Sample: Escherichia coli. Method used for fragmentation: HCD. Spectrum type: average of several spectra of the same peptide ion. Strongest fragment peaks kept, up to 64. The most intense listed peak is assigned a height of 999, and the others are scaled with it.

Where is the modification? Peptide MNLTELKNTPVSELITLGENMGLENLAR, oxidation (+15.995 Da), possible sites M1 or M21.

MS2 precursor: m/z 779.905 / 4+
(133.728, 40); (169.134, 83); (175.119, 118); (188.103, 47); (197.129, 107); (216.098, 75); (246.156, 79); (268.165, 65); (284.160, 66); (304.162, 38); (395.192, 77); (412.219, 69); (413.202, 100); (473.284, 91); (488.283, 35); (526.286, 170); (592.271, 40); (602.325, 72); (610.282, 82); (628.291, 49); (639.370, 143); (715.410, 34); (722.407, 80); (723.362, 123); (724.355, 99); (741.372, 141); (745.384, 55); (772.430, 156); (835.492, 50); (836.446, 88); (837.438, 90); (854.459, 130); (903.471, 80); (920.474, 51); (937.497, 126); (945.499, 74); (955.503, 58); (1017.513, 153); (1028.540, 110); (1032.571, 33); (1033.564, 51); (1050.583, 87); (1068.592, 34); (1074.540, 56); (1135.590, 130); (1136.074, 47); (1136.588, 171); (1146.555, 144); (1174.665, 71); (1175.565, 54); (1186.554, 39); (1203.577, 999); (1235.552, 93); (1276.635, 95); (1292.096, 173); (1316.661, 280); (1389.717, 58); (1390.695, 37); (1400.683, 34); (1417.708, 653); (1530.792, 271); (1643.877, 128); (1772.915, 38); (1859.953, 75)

The fragment evidence, y11+ at 1203.577, y12+ at 1316.661 and y13+ at 1417.708, agrees with M1 but not with M21. Site assignment: M1 (M[Oxidation]NLTELKNTPVSELITLGENMGLENLAR).

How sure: high
What each peak is:
* 175.12 = y1+
* 246.16 = y2+
* 473.28 = y4+
* 602.33 = y5+
* 715.41 = y6+
* 772.43 = y7+
* 903.47 = y8+
* 1017.51 = y9+
* 1146.56 = y10+
* 1203.58 = y11+
* 1316.66 = y12+
* 1417.71 = y13+
* 1530.79 = y14+
* 1643.88 = y15+
* 1772.92 = y16+
* 1859.95 = y17+
* 1028.54 = y19++
* 1186.55 = y11-NH3+
* 1400.68 = y13-NH3+
* 412.22 = b4-CH4SO+
* 169.13 = int. PV-CO
* 188.10 = int. NT-CO
* 197.13 = int. PV
* 216.10 = int. NT
* 284.16 = int. PVS
* 413.20 = int. PVSE
* 526.29 = int. PVSEL
* 639.37 = int. PVSELI